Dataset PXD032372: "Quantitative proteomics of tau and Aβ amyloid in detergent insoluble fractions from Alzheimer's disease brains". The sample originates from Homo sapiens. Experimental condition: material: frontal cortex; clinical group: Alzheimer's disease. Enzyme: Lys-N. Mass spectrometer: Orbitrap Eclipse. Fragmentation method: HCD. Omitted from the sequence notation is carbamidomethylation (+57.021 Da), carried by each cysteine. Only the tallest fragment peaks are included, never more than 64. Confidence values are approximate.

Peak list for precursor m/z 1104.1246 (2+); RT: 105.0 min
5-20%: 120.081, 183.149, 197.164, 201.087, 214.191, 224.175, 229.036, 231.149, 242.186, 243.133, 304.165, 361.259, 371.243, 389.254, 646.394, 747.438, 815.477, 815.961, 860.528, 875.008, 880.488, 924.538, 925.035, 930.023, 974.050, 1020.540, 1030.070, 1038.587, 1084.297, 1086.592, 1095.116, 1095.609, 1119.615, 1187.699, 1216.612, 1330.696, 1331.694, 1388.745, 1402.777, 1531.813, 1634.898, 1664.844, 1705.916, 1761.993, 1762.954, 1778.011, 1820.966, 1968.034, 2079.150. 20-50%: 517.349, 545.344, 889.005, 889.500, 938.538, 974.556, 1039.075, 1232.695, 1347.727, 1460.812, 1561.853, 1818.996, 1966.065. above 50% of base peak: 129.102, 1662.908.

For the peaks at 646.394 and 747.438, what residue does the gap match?
A gap of 101.044 fits threonine (T), residue mass 101.048.

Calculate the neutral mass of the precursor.
Computed: 2206.235 Da. Method: (m/z − 1.00728) × 2.

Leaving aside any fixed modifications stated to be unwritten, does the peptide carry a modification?
None.

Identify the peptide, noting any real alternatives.
KIFGVTTLDIVRANTFVAEL
Posterior probability: 99%

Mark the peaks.
imm(F) 120.081, internal AE 201.087, a2 214.191, b2-H2O 224.175, b2 242.186, y2-H2O 243.133, internal FGV 304.165, a3 361.259, b3-H2O 371.243, b3 389.254, a5 517.349, b5 545.344, b6 646.394, b7 747.438, b15(2+) 815.477, b8 860.528, b16-NH3(2+) 880.488, b16(2+) 889.005, b16(2+) iso1 889.500, b17-NH3(2+) 930.023, b17(2+) 938.538, b18(2+) 974.050, b18(2+) iso1 974.556, y9 1020.540, b19-NH3(2+) 1030.070, b19(2+) 1038.587, precursor-H2O(2+) 1095.116, precursor-NH3(2+) 1095.609, y10 1119.615, b11 1187.699, y11 1232.695, y12-NH3 1330.696, y12 1347.727, y13 1460.812, y14 1561.853, y15 1662.908, y16 1761.993, y17 1818.996, y18 1966.065, y19 2079.150

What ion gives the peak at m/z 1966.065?
m/z 1966.065 is y18: the last 18 residues (FGVTTLDIVRANTFVAEL), charge 1+.

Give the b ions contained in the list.
b2, b3, b5, b6, b7, b8, b11, b15, b16, b17, b18 and b19.

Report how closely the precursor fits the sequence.
The calculated m/z comes out at 1104.1254, for an error of -0.7 ppm.

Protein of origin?
Malate dehydrogenase, mitochondrial (MDH2, P40926), residues 165 to 184.